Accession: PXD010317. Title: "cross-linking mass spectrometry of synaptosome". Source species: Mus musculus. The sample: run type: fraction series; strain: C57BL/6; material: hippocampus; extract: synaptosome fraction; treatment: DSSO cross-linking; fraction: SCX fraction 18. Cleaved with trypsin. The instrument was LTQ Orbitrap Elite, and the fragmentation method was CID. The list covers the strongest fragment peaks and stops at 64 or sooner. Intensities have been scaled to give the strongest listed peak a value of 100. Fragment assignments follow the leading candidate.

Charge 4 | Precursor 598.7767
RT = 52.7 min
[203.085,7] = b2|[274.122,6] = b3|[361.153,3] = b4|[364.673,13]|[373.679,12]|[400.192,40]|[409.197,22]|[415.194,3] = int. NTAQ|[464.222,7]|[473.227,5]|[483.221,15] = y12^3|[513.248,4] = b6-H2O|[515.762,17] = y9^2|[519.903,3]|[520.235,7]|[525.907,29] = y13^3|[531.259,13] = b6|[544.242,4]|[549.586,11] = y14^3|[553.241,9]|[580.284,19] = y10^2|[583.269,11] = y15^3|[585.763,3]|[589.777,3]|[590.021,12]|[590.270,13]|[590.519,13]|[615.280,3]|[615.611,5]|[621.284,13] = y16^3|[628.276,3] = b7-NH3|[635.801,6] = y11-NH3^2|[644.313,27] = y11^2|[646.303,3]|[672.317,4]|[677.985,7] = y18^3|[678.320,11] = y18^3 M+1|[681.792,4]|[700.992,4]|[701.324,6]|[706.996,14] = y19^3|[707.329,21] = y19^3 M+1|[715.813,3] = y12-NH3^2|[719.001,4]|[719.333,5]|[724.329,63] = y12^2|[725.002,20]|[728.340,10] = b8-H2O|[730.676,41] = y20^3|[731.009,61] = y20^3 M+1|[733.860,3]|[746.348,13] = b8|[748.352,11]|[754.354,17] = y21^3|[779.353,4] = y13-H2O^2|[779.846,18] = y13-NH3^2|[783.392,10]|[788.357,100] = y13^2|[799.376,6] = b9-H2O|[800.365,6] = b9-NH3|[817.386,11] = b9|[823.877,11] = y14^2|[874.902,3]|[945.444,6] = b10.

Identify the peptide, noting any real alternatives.
MAASGLNTAQC(+57.02)QEGGHPQEHLR (confidence 99%)